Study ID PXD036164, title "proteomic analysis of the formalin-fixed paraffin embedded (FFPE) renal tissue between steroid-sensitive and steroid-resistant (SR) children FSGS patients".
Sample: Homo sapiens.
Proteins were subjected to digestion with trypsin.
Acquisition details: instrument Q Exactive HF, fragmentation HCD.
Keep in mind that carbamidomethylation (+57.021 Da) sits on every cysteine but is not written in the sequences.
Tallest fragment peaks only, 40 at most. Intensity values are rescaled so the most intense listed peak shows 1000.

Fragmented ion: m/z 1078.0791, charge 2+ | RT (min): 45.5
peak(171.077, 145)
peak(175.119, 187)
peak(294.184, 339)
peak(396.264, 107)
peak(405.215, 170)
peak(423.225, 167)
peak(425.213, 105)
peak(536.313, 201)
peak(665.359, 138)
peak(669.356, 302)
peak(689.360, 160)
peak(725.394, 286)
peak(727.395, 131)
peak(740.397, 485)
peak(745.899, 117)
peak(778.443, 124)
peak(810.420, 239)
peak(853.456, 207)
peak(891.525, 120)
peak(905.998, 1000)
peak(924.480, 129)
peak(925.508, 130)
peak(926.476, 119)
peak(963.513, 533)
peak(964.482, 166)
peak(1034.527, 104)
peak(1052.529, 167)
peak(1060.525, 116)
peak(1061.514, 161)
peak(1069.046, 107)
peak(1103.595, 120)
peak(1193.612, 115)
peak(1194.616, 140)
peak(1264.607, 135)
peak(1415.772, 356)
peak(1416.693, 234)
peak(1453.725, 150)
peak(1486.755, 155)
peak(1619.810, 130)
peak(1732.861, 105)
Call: TQDPAK[Dimethyl]APNTPDILEIEFK
Confidence: 85%
Chemical formula: C97H155N23O32
Monoisotopic mass: 2154.1208 Da
Precursor mass error: +10.6 ppm
Intensity explained: 63%
Cleavages seen: 11 of 18
Organism: Homo sapiens
Order not fixed by the main ion series: T1-Q2, P4-K6, P8-T10, P11-D12, F18-K19
Identified fragments:
294.18: y2
423.23: y3
536.31: y4
665.36: y5
778.44: y6
891.53: y7
1103.60: y9
1486.76: y13
906.00: y16++
963.51: y17++
669.36: b6
740.40: b7
1052.53: b10
1264.61: b12
689.36: b13++
745.90: b14++
1619.81: b15
810.42: b15++
405.22: y3-H2O
1034.53: b10-H2O
1069.05: parent-H2O++
396.26: int(PAK[Dimethyl]A)